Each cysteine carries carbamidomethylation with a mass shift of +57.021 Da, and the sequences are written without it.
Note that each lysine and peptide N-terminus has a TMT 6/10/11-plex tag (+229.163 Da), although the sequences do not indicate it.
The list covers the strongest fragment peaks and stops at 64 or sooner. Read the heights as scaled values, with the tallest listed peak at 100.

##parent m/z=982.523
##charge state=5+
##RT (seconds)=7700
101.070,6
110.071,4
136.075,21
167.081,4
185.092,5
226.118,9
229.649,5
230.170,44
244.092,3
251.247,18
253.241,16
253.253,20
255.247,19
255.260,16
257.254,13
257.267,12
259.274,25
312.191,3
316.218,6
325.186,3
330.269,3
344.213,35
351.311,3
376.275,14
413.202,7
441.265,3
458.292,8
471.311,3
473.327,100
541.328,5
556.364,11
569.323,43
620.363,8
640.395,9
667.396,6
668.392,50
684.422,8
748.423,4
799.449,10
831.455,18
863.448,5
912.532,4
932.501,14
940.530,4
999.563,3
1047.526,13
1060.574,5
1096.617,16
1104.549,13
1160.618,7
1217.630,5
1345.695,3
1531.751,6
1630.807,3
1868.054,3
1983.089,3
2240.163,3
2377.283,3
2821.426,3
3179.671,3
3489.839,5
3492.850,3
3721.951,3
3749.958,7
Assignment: NPQVYTNGLQADVHDKPDQLEKPLTMQPSLDQM[Oxidation]PK
Assignment confidence: fairly high, 90%
Calculated monoisotopic mass: 4907.5973 Da | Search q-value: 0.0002 | Residues whose order the peaks leave open: N7-E21, K22-Q27, P28-L30
Assignments:
m/z 376.275: y1
m/z 473.327: y2
m/z 620.363: y3
m/z 748.423: y4
m/z 863.448: y5
m/z 1160.618: y8
m/z 344.213: b1
m/z 441.265: b2
m/z 569.323: b3
m/z 668.392: b4
m/z 831.455: b5
m/z 932.501: b6
m/z 2821.426: b21
m/z 556.364: y3-CH4SO
m/z 684.422: y4-CH4SO
m/z 799.449: y5-CH4SO
m/z 912.532: y6-CH4SO
m/z 999.563: y7-CH4SO
m/z 1096.617: y8-CH4SO
m/z 1217.630: b18-NH3²⁺
m/z 316.218: a1
m/z 541.328: a3
m/z 640.395: a4
m/z 167.081: internal-PS-H2O
m/z 185.092: internal-PS
m/z 226.118: internal-PQ
m/z 244.092: internal-DQ
m/z 312.191: internal-PLT
m/z 325.186: internal-PQV
m/z 413.202: internal-PSLD
m/z 940.530: internal-PDQLEK
m/z 101.070: imm Q
m/z 110.071: imm H
m/z 136.075: imm Y
m/z 230.170: intact tag

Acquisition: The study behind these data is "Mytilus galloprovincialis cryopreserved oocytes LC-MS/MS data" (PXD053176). Taxonomy: Mytilus galloprovincialis. Sample conditions: material: oocytes; multiplexed conditions: seawater control, DMSO 1.5 M, ethylene glycol 1.5 M, each cryoprotectant with flash freezing or monitored slow freezing; fraction: 5. The proteins were cleaved with trypsin. Spectrometer: LTQ Orbitrap Elite.